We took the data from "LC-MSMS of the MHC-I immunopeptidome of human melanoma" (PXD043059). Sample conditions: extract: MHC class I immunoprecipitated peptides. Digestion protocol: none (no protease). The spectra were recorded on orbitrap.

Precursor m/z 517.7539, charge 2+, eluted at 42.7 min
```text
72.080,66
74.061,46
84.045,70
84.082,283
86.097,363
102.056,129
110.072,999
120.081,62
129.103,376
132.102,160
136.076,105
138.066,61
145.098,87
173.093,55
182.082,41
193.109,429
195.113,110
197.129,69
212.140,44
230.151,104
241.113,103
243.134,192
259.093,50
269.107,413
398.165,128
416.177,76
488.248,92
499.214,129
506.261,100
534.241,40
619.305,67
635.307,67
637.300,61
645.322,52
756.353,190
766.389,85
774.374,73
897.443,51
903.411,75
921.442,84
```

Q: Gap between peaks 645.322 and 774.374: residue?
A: The spacing comes out at 129.052. That corresponds to glutamate (E), residue mass 129.043.

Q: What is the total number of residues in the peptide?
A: 8 residues in total.

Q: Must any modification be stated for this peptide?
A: No, there is none to report.

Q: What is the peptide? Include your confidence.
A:
1. HMFTKEEL: near certain

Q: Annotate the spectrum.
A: 110.072 (immonium H), 269.107 (b2), 86.097 (immonium L/I), 84.082 (immonium K-NH3), 243.134 (y2-H2O), 756.353 (b6-H2O), 132.102 (y1), 499.214 (b4-H2O), 102.056 (immonium E), 398.165 (b3-H2O), 230.151 (internal TK), 241.113 (a2), 506.261 (internal FTKE), 416.177 (b3), 903.411 (b7), 774.374 (b6), 84.045 (immonium E-H2O), 120.081 (immonium F), 645.322 (b5), 897.443 (y7), 259.093 (internal EE), 74.061 (immonium T), 212.140 (internal TK-H2O)

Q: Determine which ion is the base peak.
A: That peak, m/z 110.072, is immonium H: the immonium ion of histidine.